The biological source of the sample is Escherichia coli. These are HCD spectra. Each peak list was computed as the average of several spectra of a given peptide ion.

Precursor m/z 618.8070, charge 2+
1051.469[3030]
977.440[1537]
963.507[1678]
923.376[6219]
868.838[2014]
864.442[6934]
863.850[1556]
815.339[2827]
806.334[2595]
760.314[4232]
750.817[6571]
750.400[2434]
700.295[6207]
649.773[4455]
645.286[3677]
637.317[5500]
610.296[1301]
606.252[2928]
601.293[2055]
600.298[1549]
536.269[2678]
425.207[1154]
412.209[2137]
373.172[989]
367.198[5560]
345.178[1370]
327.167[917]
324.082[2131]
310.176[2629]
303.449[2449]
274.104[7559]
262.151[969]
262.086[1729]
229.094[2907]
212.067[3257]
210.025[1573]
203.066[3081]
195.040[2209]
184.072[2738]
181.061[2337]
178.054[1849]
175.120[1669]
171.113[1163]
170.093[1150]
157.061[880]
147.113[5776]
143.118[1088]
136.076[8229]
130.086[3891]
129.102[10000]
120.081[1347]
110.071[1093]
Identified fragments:
* 129.102 = y1-H2O
* 130.086 = y1-NH3
* 147.113 = y1
* 203.066 = b2
* 274.104 = b3
* 345.178 = a4
* 373.172 = b4
* 536.269 = y6
* 600.298 = b6
* 610.296 = precursor-NH3++
* 637.317 = y7
* 750.400 = y8
* 864.442 = y9
* 963.507 = y10
Top candidate: SDAVNLTGGTSSK - 99%
Modified residues: none; Calculated mass: 1235.5994 Da; Protein match: Colicin I receptor (cirA, P17315); Taxon: Escherichia coli; Residues whose order the peaks leave open: S1-D2, G8-S12